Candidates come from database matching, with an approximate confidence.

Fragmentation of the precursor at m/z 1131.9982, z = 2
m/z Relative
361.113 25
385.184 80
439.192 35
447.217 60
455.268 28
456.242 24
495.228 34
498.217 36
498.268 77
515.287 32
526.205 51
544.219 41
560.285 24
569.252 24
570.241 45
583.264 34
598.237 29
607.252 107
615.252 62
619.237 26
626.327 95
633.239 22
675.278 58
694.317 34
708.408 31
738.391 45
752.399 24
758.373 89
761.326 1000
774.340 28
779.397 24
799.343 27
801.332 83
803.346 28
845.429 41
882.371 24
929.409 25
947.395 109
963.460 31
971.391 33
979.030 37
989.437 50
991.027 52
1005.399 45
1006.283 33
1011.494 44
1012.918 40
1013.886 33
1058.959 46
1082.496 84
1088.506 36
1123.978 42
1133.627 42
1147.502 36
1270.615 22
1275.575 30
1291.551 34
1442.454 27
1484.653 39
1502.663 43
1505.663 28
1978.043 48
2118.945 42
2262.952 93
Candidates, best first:
  ANQAIQMAC(cam)QSLGEPGC(cam)TQAQ | highly likely
Mods: carbamidomethylation on C9 and carbamidomethylation on C17
Elemental formula: C89H147N29O34S3
Calculated mass: 2261.9827 Da
Share of listed intensity explained: 47%
Organism: Homo sapiens
Observed mass: 2261.982 Da
Termini: one end was not made by the enzyme
Order not fixed by the main ion series: A1-A4, M7-C9, S11-L12, G13-E14, P15-G16, T18-Q21
What each peak is: b4 = 385.184 | y4 = 447.217 | b5 = 498.268 | int PGC(cam)TQ = 544.219 | y5 = 607.252 | int PGC(cam)TQA = 615.252 | b6 = 626.327 | y7 = 761.326 | y9 = 947.395 | y11 = 1147.502 | y12 = 1275.575 | b14-H2O = 1484.653 | b14 = 1502.663

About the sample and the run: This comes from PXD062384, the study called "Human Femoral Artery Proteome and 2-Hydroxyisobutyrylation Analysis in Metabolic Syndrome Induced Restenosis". Sample organism: Homo sapiens. Proteolytic enzyme: trypsin. Source instrument: timsTOF Pro. The software merged each recognised isotope cluster into one peak at charge 1.